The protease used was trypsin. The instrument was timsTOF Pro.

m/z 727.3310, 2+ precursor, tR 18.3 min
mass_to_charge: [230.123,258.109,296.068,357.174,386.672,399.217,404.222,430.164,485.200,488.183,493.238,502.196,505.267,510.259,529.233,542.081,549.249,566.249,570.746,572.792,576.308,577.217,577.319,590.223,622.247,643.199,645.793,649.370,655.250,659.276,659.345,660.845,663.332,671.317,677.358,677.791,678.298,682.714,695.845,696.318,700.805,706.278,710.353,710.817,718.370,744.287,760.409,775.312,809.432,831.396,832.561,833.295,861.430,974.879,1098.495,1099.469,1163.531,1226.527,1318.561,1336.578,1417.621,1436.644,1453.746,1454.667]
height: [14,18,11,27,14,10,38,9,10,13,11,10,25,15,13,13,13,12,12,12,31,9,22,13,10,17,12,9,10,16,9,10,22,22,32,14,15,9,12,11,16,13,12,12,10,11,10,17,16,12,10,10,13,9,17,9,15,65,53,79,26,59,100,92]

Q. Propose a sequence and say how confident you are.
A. {"VQEDGTM[Oxidation]TATATGR": 0.99}

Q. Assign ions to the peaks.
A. 1336.58 y13-H2O, 1226.53 y12, 404.22 y4, 677.36 y7, 576.31 y6, 357.17 b3, 505.27 y5, 678.30 y13++ isotope, 677.79 y13++, 549.25 y11++, 529.23 b5, 645.79 y13-CH4SO++, 659.35 y7-H2O